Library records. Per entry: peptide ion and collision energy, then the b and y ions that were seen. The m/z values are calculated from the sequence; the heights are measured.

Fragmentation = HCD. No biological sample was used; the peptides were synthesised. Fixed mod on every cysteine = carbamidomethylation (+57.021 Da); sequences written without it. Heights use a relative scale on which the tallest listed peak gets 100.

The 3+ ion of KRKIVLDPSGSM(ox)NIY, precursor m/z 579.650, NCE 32
182.081 61 y1+
295.165 4 y2+
313.229 3 b5++
369.771 7 b6++
413.298 3 b3+
427.285 24 b7++
475.811 2 b8++
519.327 5 b9++
526.382 3 b4+
547.838 15 b10++
591.354 41 b11++
625.451 5 b5+
664.871 59 b12++
721.893 100 b13++
738.535 7 b6+
778.435 13 b14++
853.562 31 b7+

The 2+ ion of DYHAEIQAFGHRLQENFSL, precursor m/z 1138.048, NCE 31
110.071 26 imm H
416.156 100 b3+
487.194 63 b4+
616.236 100 b5+
713.337 5 b12++
729.320 47 b6+
769.879 5 b13++
833.908 21 b14++
857.379 32 b7+
898.429 26 b15++
928.416 26 b8+
930.474 16 y16++
955.451 42 b16++
999.003 68 y17++
1006.532 26 y8+
1028.985 42 b17++
1072.501 37 b18++
1075.484 16 b9+
1080.535 42 y18++
1132.506 5 b10+
1143.591 16 y9+
1200.612 37 y10+
1347.680 16 y11+
1418.718 16 y12+
1546.776 5 y13+

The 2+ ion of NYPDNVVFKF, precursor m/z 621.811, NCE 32
166.086 11 y1+
278.114 16 b2+
294.181 21 y2+
375.166 2 b3+
441.250 19 y3+
483.258 33 y8++
540.318 15 y4+
564.790 3 y9++
639.386 3 y5+
753.429 12 y6+
868.456 12 y7+
949.441 3 b8+
965.509 100 y8+

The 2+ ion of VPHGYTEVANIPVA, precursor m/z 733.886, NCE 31
189.123 6 y2+
197.128 50 b2+
286.176 100 y3+
334.187 2 b3+
391.209 1 b4+
399.260 4 y4+
442.219 2 b8++
477.738 2 b9++
534.759 10 b10++
554.272 3 b5+
591.301 5 b11++
655.320 2 b6+
784.362 9 b7+
883.431 12 b8+
954.468 12 b9+
1068.511 44 b10+
1181.595 45 b11+